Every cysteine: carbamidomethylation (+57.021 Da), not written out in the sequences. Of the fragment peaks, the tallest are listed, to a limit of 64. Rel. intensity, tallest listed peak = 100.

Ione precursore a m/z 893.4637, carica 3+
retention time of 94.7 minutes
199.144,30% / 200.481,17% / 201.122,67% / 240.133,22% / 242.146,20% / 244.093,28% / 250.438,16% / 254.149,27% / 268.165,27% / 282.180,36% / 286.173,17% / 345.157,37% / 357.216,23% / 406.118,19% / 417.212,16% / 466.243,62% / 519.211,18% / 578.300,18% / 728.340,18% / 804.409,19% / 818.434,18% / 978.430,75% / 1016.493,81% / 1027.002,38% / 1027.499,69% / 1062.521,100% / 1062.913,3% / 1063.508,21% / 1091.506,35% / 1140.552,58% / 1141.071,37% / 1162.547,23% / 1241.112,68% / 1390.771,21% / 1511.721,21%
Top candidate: no peptide assigned

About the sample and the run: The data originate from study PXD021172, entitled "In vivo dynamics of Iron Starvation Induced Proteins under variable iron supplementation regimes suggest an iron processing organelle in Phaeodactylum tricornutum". Source species: Phaeodactylum tricornutum. Sample details: material: cells. The digestion used trypsin. Which instrument? Q Exactive Plus.